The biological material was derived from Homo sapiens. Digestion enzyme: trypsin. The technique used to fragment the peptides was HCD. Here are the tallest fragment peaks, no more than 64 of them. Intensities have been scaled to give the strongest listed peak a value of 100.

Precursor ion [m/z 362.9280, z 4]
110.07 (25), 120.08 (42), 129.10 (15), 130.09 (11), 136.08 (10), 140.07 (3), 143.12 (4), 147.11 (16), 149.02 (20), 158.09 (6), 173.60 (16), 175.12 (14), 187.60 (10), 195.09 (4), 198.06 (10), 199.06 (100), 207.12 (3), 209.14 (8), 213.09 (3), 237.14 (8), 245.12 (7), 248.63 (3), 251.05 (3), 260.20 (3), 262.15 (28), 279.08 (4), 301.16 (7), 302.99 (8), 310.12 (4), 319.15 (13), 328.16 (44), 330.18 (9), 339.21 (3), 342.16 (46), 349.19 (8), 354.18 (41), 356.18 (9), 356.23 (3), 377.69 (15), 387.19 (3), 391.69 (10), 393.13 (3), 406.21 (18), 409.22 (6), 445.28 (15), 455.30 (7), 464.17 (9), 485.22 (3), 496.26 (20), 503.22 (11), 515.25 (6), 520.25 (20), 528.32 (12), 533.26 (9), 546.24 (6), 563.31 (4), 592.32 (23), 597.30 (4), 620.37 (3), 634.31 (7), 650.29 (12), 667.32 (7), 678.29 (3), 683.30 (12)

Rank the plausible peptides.
HVHN[Deamidated]GHVFNGSSR
Match confidence: confident

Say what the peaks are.
- y1, 175.12
- y2, 262.15
- y3, 349.19
- y4, 406.21
- y5, 520.25
- y6, 667.32
- b2, 237.14
- b3^2, 187.60
- b4^2, 245.12
- b5, 546.24
- b6, 683.30
- b6^2, 342.16
- b7^2, 391.69
- y1-17, 158.09
- y5-17, 503.22
- y6-17, 650.29
- b3-18, 356.18
- a2, 209.14
- internal HN[Deamidated]G, 310.12
- imm H, 110.07
- imm F, 120.08

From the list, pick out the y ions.
y1, y2, y3, y4, y5 and y6.

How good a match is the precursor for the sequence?
Error +8.5 ppm vs. calculated m/z 362.9249.